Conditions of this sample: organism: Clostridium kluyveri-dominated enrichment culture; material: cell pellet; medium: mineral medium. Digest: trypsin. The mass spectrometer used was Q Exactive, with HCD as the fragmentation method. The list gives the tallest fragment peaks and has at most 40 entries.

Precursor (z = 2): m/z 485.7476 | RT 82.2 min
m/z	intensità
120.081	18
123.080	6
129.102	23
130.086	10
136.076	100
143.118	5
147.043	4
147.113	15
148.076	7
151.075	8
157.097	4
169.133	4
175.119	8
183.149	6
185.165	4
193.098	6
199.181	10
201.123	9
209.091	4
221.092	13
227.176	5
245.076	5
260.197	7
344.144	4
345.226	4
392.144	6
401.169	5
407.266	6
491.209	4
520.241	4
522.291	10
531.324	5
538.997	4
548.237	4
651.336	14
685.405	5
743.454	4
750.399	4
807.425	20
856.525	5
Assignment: YGVEDFIK (confident)
Modified residues: none
Molecular formula: C46H67N9O14
Calculated monoisotopic mass: 969.4807 Da
Precursor mass error: -0.1 ppm
Precursor neutral mass: 969.481 Da
Residues whose order the peaks leave open: none
Annotation:
- immonium F, 120.081
- y1-H2O, 129.102
- y1-NH3, 130.086
- immonium Y, 136.076
- y1, 147.113
- internal GV, 157.097
- a2, 193.098
- b2, 221.092
- internal ED, 245.076
- y2, 260.197
- internal VED, 344.144
- internal EDF, 392.144
- internal GVED, 401.169
- y3, 407.266
- y4, 522.291
- y5, 651.336
- y6, 750.399
- y7, 807.425